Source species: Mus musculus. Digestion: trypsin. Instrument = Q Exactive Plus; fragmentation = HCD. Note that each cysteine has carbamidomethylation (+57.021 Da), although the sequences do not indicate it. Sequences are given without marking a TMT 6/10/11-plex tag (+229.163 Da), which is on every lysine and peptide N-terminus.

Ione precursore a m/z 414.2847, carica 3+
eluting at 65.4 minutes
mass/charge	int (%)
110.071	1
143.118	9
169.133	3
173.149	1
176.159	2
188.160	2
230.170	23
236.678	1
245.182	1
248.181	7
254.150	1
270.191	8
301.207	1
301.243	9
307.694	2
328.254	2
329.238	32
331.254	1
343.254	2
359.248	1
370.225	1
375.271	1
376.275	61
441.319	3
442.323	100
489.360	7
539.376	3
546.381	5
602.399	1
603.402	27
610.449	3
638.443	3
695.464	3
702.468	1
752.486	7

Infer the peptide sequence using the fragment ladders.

The uncharged mass of the precursor at m/z 414.2847 (3+) is 1239.832 Da.

From a start of water plus a proton (19.018), the y ions read from the C-terminal end:
y1 376.275: +357.257 = K(+229.16)
y2 489.360: +113.085 = L/I
y3 546.381: +57.021 = G
y4 603.402: +57.021 = G
y5 702.468: +99.066 = V
From the last y ion up to MH+: 538.37 = a gap (residues unknown)

With a proton (1.007) as the starting point, the b ladder from the N-terminus reads:
b1 329.238: +328.231 = V with the terminal +229.16
b2 442.323: +113.085 = L/I
b3 539.376: +97.053 = P
b4 638.443: +99.067 = V
b5 695.464: +57.021 = G
b6 752.486: +57.022 = G
From the final b ion to the whole peptide (MH+ minus water): 470.34 = possibly K(+229.16) + L/I

Matched peptide: VLPVGGIK. Calculated mass: 1239.832 Da. Note that the steps do not separate L from I.

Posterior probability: 99%
Explained peaks:
* 230.170 = cleaved tag
* 245.182 = y2(2+)
* 254.150 = PVG internal
* 301.243 = a1
* 329.238 = b1
* 359.248 = y1-NH3
* 376.275 = y1
* 442.323 = b2
* 489.360 = y2
* 539.376 = b3
* 546.381 = y3
* 603.402 = y4
* 610.449 = a4
* 638.443 = b4
* 695.464 = b5
* 702.468 = y5
* 752.486 = b6